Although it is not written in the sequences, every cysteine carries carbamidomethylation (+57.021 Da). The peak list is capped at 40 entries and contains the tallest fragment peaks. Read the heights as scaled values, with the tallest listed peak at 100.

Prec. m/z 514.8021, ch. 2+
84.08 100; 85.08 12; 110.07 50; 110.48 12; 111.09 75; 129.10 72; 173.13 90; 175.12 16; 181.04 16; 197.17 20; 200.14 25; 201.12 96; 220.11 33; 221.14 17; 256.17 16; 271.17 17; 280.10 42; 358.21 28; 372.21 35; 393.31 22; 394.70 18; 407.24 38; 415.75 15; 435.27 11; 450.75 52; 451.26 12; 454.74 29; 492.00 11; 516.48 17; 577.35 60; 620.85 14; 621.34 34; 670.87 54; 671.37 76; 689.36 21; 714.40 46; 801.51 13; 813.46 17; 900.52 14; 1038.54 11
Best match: KSVHAAFIR, probability 99%
Modified residues: none
Calculated mass: 1027.5927 Da
Error: -3.0 ppm
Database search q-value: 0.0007
Stretches of unproven order: F7-I8
Labelled peaks: 84.08: immonium K-NH3, 110.07: immonium H, 175.12: y1, 271.17: y2-NH3, 407.24: y7(2+), 435.27: y3, 450.75: y8(2+), 577.35: y5, 714.40: y6, 813.46: y7, 900.52: y8

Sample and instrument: Digested with trypsin. Fragmentation method: CID.